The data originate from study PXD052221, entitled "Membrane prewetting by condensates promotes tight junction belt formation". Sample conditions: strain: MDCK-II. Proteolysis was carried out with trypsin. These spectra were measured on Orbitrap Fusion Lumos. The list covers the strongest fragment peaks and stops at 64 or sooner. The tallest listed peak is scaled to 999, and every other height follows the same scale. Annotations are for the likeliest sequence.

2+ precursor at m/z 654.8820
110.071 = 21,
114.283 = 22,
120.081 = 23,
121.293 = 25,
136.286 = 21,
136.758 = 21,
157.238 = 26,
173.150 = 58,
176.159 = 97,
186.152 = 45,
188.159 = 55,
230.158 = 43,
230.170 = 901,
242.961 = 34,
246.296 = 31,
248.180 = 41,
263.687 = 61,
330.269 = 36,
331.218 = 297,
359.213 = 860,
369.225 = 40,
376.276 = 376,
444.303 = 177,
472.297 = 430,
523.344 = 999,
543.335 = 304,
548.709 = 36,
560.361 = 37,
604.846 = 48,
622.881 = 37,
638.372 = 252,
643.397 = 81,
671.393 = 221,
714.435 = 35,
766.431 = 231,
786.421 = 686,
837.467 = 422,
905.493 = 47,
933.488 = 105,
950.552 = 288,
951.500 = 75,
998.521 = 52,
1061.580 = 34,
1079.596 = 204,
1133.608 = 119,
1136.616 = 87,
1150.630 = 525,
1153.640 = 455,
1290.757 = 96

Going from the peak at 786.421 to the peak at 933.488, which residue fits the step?
Spacing 147.067 -> phenylalanine (F), residue mass 147.068.

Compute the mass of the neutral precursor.
M = (m/z − 1.00728) × 2 = 1307.749 Da.

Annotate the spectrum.
* 120.08 = Imm-F
* 230.17 = tag ion
* 331.22 = a1
* 359.21 = b1
* 376.28 = y1
* 444.30 = a2
* 472.30 = b2
* 523.34 = y2
* 543.34 = b3
* 638.37 = y3
* 643.40 = a4
* 671.39 = b4
* 766.43 = y4
* 786.42 = b5
* 837.47 = y5
* 905.49 = a6
* 933.49 = b6
* 950.55 = y6

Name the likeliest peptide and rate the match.
- [+229.1629]-EIAQDFK[+229.1629] | 0.99

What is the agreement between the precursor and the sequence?
The theoretical value, m/z 654.8818, yields a relative error of +0.3 ppm.

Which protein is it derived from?
H3.3 histone A (H3-3A, A0A8C0SCN5), residues 185 to 191 (shared; other genes: 8).

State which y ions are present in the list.
y1, y2, y3, y4, y5 and y6.